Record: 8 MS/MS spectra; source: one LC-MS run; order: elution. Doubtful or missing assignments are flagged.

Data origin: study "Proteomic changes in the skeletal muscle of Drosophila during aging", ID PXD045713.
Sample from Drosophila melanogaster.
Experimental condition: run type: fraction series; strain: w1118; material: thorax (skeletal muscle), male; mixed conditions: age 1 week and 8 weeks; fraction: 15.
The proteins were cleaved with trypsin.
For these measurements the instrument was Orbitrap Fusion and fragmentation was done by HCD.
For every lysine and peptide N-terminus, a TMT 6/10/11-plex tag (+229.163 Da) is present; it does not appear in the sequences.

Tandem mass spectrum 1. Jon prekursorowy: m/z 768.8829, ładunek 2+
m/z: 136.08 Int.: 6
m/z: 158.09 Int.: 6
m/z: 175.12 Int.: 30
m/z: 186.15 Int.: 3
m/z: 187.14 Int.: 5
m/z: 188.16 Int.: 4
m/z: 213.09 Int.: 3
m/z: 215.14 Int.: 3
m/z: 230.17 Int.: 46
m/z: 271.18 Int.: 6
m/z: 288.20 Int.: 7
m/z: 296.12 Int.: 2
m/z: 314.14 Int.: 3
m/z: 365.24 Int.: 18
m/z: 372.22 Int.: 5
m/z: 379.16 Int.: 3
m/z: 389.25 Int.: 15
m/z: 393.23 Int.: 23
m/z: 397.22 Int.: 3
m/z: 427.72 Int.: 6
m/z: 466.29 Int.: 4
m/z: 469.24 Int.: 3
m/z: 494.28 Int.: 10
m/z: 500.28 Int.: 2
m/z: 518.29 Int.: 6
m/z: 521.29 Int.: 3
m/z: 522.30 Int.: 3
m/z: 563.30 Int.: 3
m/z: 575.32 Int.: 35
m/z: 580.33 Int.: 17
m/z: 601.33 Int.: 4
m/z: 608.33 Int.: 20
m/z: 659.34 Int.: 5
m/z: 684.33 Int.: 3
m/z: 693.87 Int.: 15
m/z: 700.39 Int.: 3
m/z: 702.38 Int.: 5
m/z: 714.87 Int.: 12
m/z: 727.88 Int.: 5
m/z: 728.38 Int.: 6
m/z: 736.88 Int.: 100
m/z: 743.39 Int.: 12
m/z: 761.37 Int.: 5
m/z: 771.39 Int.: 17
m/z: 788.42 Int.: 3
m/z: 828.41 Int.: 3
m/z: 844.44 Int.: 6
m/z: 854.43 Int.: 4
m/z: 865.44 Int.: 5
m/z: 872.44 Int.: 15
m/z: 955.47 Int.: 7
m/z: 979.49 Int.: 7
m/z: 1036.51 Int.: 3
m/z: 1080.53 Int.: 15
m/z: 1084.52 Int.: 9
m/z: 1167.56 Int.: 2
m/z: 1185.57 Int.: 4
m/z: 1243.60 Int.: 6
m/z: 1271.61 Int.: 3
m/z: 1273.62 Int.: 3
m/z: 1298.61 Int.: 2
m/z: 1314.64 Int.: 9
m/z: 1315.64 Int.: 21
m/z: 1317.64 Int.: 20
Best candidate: YTNYTM[Oxidation]ETLR
Probability correct: 99%
Monoisotopic mass: 1535.7493 Da | Error: +1.3 ppm | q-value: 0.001
Fragment ions:
175.12	y1 +R
288.20	y2 +L
389.25	y3 +T
518.29	y4 +E
393.23	b1 +Y
494.28	b2 +T
608.33	b3 +N
771.39	b4 +Y
872.44	b5 +T
158.09	y1-17
271.18	y2-17
372.22	y3-17
500.28	y4-18
601.33	y5-64
702.38	y6-64
865.44	y7-64
979.49	y8-64
1080.53	y9-64
854.43	b5-18
955.47	b6-64
1084.52	b7-64
1185.57	b8-64
365.24	a1
466.29	a2
580.33	a3
743.39	a4
844.44	a5
736.88	precursor-64^2
379.16	int. TNY
136.08	immonium Y
230.17	tag ion

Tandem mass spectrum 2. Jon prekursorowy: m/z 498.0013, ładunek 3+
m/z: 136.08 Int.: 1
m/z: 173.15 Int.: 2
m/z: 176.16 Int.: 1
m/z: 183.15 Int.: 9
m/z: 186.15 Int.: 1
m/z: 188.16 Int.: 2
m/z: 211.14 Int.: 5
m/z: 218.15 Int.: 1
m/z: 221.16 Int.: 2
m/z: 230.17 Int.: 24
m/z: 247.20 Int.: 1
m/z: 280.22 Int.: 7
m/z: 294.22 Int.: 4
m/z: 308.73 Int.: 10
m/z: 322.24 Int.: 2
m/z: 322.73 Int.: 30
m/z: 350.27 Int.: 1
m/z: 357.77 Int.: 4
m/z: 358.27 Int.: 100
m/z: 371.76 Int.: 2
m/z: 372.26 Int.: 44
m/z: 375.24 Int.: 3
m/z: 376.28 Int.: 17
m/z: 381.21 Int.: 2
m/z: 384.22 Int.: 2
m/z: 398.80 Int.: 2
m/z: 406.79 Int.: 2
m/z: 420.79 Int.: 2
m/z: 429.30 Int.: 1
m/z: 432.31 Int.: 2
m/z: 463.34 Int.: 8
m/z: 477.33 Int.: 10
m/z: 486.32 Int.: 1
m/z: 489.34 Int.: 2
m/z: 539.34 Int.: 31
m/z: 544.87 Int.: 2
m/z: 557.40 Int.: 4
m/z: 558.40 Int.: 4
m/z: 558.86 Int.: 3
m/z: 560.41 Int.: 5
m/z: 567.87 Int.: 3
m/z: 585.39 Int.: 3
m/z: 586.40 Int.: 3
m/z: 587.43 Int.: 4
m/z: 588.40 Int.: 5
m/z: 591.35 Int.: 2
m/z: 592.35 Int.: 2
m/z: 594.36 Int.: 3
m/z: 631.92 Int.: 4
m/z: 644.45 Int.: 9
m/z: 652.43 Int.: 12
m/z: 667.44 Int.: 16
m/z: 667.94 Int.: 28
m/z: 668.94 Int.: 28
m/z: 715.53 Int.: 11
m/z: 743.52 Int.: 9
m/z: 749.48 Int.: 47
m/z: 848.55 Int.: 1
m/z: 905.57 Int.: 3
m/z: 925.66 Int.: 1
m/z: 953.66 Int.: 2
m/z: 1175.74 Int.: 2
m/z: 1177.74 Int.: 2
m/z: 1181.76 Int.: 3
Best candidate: KGVPLYK
Probability correct: 99%
Monoisotopic mass: 1490.9793 Da | Error: +1.8 ppm | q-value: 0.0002
Fragment ions:
376.28	y1 +K
539.34	y2 +Y
652.43	y3 +L
749.48	y4 +P
375.24	y4^2
848.55	y5 +V
905.57	y6 +G
587.43	b1 +K
294.22	b1^2
644.45	b2 +G
322.73	b2^2
743.52	b3 +V
372.26	b3^2
420.79	b4^2 +P
953.66	b5 +L
477.33	b5^2
558.86	b6^2 +Y
358.27	y1-18
715.53	a3
925.66	a5
183.15	int. PL-28
211.14	int. PL
136.08	immonium Y
230.17	tag ion

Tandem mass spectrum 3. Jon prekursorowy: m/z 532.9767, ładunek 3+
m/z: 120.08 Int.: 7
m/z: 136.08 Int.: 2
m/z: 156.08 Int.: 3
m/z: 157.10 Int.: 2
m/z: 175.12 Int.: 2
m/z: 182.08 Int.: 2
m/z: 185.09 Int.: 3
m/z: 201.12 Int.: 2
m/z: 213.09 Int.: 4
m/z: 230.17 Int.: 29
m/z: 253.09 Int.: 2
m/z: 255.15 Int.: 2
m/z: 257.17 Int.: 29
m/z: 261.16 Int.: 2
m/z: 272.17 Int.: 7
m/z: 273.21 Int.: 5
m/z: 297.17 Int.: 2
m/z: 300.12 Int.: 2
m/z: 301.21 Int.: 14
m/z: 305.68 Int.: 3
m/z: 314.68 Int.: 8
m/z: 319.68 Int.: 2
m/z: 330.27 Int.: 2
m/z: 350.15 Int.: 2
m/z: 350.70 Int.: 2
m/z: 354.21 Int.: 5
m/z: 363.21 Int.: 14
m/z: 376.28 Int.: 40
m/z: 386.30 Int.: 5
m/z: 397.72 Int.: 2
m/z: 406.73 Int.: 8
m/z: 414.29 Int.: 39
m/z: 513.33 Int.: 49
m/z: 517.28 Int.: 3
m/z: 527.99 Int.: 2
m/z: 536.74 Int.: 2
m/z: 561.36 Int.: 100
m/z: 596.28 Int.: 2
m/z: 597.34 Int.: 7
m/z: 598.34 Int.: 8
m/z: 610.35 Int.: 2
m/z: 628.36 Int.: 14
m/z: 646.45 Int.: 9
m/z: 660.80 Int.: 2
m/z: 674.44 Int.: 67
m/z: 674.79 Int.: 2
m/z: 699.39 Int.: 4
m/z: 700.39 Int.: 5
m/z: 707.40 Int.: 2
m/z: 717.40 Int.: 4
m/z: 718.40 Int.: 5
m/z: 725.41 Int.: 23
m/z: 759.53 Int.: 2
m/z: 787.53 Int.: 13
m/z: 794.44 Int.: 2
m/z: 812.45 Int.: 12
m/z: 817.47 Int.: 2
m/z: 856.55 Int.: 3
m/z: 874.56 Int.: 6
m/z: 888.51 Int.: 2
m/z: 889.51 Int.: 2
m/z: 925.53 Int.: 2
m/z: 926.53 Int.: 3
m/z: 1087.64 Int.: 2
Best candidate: EASLSVALPVEPR
Probability correct: 60%
Fragment ions:
175.12	y1 +R
272.17	y2 +P
597.34	y5 +PVE
517.28	b3 +EAS
717.40	b5 +LS
255.15	y2-17
699.39	b5-18
230.17	tag ion
Probably mixed in: ALFIISPDHK [z=3] - y1 376.28, b2 414.29, y2 513.33, b3 561.36, y3 628.36, b4 674.44, y4 725.41, b5 787.53, y5 812.45, b6 874.56, y6 925.53

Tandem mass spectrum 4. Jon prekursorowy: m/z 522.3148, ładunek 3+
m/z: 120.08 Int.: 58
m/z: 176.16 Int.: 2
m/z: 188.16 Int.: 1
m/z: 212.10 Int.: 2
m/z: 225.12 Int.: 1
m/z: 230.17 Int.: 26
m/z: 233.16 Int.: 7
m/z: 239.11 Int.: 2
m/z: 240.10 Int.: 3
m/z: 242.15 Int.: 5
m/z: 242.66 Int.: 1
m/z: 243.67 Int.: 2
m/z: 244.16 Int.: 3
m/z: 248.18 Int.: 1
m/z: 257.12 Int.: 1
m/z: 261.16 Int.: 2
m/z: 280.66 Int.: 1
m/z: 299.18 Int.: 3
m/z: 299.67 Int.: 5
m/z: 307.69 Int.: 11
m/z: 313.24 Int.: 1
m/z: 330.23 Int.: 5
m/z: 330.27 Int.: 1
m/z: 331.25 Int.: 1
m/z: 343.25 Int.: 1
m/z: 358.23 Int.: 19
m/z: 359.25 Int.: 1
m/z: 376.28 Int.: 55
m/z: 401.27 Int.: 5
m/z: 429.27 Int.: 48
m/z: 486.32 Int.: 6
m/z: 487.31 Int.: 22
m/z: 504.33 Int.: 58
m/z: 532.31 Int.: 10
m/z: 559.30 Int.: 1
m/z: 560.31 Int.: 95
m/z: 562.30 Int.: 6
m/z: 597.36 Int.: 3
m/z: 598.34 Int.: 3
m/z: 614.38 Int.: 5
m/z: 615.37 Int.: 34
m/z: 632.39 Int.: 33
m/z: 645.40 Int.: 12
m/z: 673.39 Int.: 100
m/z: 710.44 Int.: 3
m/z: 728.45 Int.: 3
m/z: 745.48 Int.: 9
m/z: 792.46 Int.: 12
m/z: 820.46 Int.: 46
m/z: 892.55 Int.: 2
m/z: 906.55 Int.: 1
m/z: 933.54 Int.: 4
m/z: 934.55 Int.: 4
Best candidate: QAMLFLQQK
Probability correct: 99%
Monoisotopic mass: 1563.9213 Da | Error: +0.8 ppm | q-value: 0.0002
Fragment ions:
376.28	y1 +K
504.33	y2 +Q
632.39	y3 +Q
745.48	y4 +L
892.55	y5 +F
358.23	b1 +Q
429.27	b2 +A
560.31	b3 +M
673.39	b4 +L
820.46	b5 +F
933.54	b6 +L
359.25	y1-17
486.32	y2-18
487.31	y2-17
244.16	y2-17^2
614.38	y3-18
615.37	y3-17
728.45	y4-17
330.23	a1
401.27	a2
532.31	a3
645.40	a4
792.46	a5
233.16	int. LF-28
242.15	int. LQ
257.12	int. QQ
261.16	int. LF
120.08	immonium F
230.17	tag ion
934.55	b6 13C

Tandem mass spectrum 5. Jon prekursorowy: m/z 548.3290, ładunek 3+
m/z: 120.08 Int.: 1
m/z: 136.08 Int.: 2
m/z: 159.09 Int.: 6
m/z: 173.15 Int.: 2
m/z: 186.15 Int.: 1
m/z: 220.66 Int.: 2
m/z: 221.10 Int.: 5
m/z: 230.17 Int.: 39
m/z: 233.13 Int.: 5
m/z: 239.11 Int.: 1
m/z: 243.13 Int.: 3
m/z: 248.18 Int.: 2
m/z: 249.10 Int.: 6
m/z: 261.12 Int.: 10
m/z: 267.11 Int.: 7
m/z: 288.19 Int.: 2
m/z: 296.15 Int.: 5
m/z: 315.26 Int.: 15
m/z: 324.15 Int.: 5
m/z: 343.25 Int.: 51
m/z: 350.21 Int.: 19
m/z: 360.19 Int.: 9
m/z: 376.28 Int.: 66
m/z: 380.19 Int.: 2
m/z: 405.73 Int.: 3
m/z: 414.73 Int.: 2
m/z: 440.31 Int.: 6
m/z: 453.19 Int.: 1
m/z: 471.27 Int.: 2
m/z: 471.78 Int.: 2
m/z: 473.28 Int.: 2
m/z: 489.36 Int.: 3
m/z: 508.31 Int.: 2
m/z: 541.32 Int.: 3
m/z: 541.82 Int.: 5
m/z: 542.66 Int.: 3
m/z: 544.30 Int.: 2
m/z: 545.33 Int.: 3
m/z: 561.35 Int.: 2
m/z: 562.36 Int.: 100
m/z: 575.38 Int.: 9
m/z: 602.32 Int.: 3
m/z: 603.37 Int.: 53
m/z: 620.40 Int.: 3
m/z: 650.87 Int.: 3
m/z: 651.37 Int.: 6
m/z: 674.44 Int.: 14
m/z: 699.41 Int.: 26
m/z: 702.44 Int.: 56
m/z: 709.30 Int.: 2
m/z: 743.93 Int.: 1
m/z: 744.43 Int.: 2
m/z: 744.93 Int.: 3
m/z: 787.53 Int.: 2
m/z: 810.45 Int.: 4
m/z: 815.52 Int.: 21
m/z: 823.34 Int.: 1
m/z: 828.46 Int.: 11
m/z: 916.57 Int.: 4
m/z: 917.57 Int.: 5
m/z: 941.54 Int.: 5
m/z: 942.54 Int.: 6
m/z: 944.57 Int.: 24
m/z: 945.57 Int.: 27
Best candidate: LPYVLEHWK
Probability correct: 99%
Monoisotopic mass: 1641.9648 Da | Error: +0.2 ppm | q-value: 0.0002
Fragment ions:
376.28	y1 +K
562.36	y2 +W
699.41	y3 +H
350.21	y3^2
828.46	y4 +E
414.73	y4^2
941.54	y5 +L
471.27	y5^2
650.87	y8^2 +PYV
343.25	b1 +L
440.31	b2 +P
603.37	b3 +Y
702.44	b4 +V
815.52	b5 +L
944.57	b6 +E
541.32	b7^2 +H
545.33	y2-17
810.45	y4-18
405.73	y4-18^2
315.26	a1
575.38	a3
674.44	a4
787.53	a5
916.57	a6
233.13	int. PY-28
239.11	int. EH-28
243.13	int. LE
249.10	int. EH-18
261.12	int. PY
267.11	int. EH
296.15	int. HW-28
324.15	int. HW
360.19	int. PYV
380.19	int. LEH
453.19	int. EHW
473.28	int. PYVL
602.32	int. PYVLE
136.08	immonium Y
159.09	immonium W
230.17	tag ion
917.57	a6 13C
942.54	y5 13C
945.57	b6 13C

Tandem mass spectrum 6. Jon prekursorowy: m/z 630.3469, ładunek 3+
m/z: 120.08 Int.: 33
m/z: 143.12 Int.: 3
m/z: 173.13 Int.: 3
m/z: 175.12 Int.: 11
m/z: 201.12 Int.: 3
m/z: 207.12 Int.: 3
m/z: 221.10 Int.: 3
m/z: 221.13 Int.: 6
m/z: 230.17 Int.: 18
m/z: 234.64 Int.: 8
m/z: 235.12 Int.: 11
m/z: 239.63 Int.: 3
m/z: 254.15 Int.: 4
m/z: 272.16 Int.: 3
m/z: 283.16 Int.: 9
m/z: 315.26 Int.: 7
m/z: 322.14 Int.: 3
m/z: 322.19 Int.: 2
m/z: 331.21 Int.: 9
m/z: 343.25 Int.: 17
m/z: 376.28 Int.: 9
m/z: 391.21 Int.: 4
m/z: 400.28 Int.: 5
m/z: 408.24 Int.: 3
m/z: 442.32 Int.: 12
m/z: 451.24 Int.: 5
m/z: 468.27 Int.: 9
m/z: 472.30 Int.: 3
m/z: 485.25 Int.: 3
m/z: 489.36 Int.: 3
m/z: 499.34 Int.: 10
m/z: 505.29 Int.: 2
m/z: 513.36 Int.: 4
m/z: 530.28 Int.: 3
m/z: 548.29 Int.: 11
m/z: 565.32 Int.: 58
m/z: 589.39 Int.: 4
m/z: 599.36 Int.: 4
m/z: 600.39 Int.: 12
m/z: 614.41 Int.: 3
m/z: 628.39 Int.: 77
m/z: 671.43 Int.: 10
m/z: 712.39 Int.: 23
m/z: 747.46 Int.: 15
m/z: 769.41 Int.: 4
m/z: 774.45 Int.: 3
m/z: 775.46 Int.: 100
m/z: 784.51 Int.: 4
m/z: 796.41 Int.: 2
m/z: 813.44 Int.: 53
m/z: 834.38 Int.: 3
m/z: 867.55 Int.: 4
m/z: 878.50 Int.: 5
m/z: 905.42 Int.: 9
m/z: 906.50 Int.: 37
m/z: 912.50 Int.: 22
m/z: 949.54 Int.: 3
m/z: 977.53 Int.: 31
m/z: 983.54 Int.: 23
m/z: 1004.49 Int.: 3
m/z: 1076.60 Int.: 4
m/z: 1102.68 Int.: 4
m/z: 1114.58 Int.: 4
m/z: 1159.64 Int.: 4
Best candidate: LVGEFMAVTFPHGVR
Probability correct: 99%
Monoisotopic mass: 1888.0232 Da | Error: -2.3 ppm | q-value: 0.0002
Fragment ions:
175.12	y1 +R
331.21	y3 +GV
468.27	y4 +H
234.64	y4^2
565.32	y5 +P
283.16	y5^2
712.39	y6 +F
813.44	y7 +T
912.50	y8 +V
983.54	y9 +A
1114.58	y10 +M
343.25	b1 +L
442.32	b2 +V
499.34	b3 +G
628.39	b4 +E
775.46	b5 +F
906.50	b6 +M
977.53	b7 +A
1076.60	b8 +V
451.24	y4-17
548.29	y5-17
796.41	y7-17
1159.64	b9-18
315.26	a1
600.39	a4
747.46	a5
878.50	a6
949.54	a7
173.13	int. VT-28
201.12	int. VT
207.12	int. PH-28
235.12	int. PH
254.15	int. AVT-18
272.16	int. AVT
391.21	int. PHGV
120.08	immonium F
230.17	tag ion

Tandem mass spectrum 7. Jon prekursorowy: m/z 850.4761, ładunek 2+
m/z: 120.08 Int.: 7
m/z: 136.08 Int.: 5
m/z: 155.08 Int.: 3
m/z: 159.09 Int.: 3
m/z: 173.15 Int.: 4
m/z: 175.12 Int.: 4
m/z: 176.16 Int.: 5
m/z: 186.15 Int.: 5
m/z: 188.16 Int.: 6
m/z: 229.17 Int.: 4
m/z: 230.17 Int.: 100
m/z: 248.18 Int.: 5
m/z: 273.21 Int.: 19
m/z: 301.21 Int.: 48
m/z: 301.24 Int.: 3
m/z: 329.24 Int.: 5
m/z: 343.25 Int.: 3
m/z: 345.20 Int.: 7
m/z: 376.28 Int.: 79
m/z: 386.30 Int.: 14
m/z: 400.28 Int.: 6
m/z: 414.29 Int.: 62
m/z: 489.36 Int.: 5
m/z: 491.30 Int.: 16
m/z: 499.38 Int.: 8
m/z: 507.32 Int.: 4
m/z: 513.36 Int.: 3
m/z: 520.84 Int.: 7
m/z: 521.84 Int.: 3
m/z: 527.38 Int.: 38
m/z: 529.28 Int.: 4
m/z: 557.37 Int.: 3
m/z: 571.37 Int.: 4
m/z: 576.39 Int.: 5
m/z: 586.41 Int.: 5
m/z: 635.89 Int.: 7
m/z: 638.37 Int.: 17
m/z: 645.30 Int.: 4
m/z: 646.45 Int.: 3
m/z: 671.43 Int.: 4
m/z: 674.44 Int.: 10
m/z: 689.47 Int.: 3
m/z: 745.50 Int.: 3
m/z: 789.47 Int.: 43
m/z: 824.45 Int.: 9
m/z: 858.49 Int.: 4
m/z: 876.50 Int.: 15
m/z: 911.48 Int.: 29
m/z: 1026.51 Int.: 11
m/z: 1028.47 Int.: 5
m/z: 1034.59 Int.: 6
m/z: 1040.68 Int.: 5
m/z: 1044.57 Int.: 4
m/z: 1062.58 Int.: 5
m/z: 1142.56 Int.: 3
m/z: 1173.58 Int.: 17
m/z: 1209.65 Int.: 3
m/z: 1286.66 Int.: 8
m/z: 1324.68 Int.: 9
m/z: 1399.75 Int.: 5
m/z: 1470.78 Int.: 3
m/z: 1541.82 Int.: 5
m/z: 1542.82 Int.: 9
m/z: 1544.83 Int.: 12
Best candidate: ALIFDSWFDK
Probability correct: 99%
Monoisotopic mass: 1698.9387 Da | Error: -0.6 ppm | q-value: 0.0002
Fragment ions:
376.28	y1 +K
491.30	y2 +D
638.37	y3 +F
824.45	y4 +W
911.48	y5 +S
1026.51	y6 +D
1173.58	y7 +F
1286.66	y8 +I
1399.75	y9 +L
301.21	b1 +A
414.29	b2 +L
527.38	b3 +I
674.44	b4 +F
789.47	b5 +D
876.50	b6 +S
1062.58	b7 +W
1209.65	b8 +F
1324.68	b9 +D
858.49	b6-18
1044.57	b7-18
273.21	a1
386.30	a2
499.38	a3
646.45	a4
1034.59	a7
120.08	immonium F
159.09	immonium W
230.17	tag ion

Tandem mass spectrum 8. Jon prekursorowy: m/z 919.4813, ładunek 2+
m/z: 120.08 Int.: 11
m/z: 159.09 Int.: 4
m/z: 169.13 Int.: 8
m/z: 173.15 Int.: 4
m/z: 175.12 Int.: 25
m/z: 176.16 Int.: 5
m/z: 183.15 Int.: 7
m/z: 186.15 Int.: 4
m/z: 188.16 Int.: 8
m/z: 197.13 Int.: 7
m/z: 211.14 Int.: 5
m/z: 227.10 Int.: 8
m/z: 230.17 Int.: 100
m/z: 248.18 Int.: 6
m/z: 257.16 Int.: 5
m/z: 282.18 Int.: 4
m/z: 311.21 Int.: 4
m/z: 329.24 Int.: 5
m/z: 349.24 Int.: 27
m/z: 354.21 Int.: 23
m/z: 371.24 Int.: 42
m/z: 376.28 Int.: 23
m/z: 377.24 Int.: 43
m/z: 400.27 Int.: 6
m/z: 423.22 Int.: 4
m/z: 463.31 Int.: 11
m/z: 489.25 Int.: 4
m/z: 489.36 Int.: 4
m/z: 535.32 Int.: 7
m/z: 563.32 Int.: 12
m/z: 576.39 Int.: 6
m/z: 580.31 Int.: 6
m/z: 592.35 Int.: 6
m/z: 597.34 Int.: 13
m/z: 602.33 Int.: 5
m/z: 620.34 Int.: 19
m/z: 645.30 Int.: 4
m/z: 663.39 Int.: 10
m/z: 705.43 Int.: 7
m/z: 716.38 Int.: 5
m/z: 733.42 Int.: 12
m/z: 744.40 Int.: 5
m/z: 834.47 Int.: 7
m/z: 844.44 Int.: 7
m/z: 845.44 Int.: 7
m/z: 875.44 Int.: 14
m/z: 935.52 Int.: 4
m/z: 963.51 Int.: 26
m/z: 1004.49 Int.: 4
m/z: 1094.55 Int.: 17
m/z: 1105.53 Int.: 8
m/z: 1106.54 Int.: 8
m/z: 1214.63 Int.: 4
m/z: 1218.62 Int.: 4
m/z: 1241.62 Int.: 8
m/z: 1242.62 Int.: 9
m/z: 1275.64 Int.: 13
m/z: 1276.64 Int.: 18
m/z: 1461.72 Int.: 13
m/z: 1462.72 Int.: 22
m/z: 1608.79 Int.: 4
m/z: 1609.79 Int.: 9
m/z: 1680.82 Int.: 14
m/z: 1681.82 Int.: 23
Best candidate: FWGLTEMFPEPVR
Probability correct: 99%
Monoisotopic mass: 1836.9436 Da | Error: +2.4 ppm | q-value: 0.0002
Fragment ions:
175.12	y1 +R
371.24	y3 +PV
597.34	y5 +PE
744.40	y6 +F
875.44	y7 +M
1004.49	y8 +E
1105.53	y9 +T
1218.62	y10 +L
1275.64	y11 +G
1461.72	y12 +W
377.24	b1 +F
563.32	b2 +W
620.34	b3 +G
733.42	b4 +L
834.47	b5 +T
963.51	b6 +E
1094.55	b7 +M
1241.62	b8 +F
257.16	y2-17
354.21	y3-17
580.31	y5-17
602.33	b3-18
349.24	a1
535.32	a2
592.35	a3
705.43	a4
935.52	a6
169.13	int. PV-28
197.13	int. PV
227.10	int. PE
423.22	int. PEPV
120.08	immonium F
159.09	immonium W
230.17	tag ion
1106.54	y9 13C
1242.62	b8 13C
1276.64	y11 13C
1462.72	y12 13C